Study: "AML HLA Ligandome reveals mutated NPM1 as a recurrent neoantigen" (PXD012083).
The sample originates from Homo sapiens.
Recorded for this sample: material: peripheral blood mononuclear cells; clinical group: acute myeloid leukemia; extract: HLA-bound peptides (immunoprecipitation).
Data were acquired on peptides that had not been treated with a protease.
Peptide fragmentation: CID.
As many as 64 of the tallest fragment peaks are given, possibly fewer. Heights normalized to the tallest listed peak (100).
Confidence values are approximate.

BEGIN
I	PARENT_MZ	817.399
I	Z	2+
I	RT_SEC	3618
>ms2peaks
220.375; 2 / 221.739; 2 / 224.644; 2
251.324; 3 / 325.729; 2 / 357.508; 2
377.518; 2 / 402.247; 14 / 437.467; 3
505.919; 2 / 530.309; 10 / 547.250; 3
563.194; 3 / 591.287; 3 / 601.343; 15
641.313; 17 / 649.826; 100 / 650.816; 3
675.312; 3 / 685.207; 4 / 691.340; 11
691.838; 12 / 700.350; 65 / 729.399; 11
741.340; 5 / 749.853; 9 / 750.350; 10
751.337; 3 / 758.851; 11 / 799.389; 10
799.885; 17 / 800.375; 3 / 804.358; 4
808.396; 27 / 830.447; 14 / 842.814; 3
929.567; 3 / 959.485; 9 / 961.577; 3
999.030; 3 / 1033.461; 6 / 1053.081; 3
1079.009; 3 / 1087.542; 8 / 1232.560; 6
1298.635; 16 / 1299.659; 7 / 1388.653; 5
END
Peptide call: SFTPNQETQAQRQV
Confidence: 99%
Modifications: none; Chemical formula: C68H108N22O25; Calculated mass: 1632.7856 Da; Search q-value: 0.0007; Species: Homo sapiens
Interpreted peaks:
| m/z | ion |
|---|---|
| 402.247 | y3 |
| 530.309 | y4 |
| 601.343 | y5 |
| 729.399 | y6 |
| 830.447 | y7 |
| 959.485 | y8 |
| 1087.542 | y9 |
| 1298.635 | y11 |
| 649.826 | y11++ |
| 700.350 | y12++ |
| 547.250 | b5 |
| 675.312 | b6 |
| 804.358 | b7 |
| 1033.461 | b9 |
| 1232.560 | b11 |
| 1388.653 | b12 |
| 758.851 | b13++ |
| 641.313 | y11-NH3++ |
| 691.340 | y12-H2O++ |
| 691.838 | y12-NH3++ |
| 749.853 | b13-H2O++ |
| 750.350 | b13-NH3++ |
| 808.396 | p-H2O++ |